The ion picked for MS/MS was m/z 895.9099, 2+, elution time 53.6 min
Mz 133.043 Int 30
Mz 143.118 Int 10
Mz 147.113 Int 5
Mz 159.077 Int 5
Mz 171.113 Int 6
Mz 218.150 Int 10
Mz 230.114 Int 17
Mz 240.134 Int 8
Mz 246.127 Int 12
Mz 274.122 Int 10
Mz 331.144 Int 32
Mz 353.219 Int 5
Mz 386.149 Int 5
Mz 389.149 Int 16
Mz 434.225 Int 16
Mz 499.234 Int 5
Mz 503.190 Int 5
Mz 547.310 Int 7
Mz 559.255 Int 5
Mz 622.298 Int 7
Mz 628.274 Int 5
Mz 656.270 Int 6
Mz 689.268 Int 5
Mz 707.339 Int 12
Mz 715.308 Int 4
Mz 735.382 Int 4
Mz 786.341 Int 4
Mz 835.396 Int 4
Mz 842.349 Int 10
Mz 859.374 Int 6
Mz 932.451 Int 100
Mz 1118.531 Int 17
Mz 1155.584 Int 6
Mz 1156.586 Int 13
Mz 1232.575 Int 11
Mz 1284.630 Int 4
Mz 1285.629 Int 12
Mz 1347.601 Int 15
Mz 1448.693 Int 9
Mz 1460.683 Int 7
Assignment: GIC(cam)LDNWPQC(cam)LSEAK
Estimated confidence: strong
Chemical formula: C76H119N21O25S2; Calculated monoisotopic mass: 1789.8127 Da; Cleavages seen: 12 of 14; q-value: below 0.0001; Protein's organism: Photorhabdus laumondii; Residues whose order the peaks leave open: G1-I2, S12-E13
Fragment matches:
- 932.451: y8+
- 331.144: b3+
- 133.043: immonium C(cam)
- 1118.531: y9+
- 389.149: internal-C(cam)LD
- 434.225: y4+
- 1347.601: y11+
- 246.127: internal-IC(cam)-CO
- 707.339: y6+
- 1232.575: y10+
- 143.118: a2+
- 218.150: y2+
- 842.349: b7-NH3+
- 274.122: internal-IC(cam)
- 1460.683: y12+
- 547.310: y5+
- 859.374: b7+
- 656.270: b6-NH3+
- 171.113: b2+
- 147.113: y1+
- 503.190: internal-C(cam)LDN
- 386.149: internal-PQC(cam)
- 499.234: internal-PQC(cam)L
- 559.255: b5+
- 715.308: internal-PQC(cam)LSE
- 835.396: y7+

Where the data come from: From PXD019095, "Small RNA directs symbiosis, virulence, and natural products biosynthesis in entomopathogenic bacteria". Organism(s): Photorhabdus laumondii. The proteins underwent trypsin digestion. Instrument used: Q Exactive.